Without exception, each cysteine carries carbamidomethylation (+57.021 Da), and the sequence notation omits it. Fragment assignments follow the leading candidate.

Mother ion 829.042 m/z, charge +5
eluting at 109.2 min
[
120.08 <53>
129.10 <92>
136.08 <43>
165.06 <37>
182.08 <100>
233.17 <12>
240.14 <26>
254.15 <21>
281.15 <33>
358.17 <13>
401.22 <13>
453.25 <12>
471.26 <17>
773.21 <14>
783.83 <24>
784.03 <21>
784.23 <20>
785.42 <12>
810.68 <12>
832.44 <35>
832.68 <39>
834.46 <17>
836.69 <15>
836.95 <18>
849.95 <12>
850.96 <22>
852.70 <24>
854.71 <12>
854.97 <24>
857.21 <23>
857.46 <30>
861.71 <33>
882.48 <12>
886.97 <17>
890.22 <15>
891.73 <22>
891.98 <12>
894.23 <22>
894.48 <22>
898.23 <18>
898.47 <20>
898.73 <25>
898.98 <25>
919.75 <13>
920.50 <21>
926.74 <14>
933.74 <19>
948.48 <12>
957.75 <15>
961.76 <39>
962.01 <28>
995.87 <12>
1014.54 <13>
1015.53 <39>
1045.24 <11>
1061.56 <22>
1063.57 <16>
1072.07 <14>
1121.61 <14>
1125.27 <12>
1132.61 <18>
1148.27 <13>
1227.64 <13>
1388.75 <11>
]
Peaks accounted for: 182.08 y1+, 281.15 y2+, 358.17 b3+, 471.26 b4+, 785.42 b7+, 948.48 b8+, 1061.56 b9+, 1132.61 b10+, 1015.53 b18++, 1072.07 b19++, 1121.61 b20++, 1014.54 b28+++, 1148.27 b32+++, 453.25 b4-H2O+, 891.98 b16-NH3++, 120.08 Imm-F, 136.08 Imm-Y
Top candidate: DNKLSQVYIAEKPLSIDDIVKEGSNKVGTNSVFLGTVY - 0.90
Matched intensity: 30%
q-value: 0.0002
Neutral mass: 4140.174 Da
Order taken from the database: D1-K3, S5-V7, E11-D18, K21-G28, T29-V32, F33-T36

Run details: Peptides were generated by digestion with Asp-N. Spectra were recorded on Orbitrap Exploris 480 using HCD fragmentation.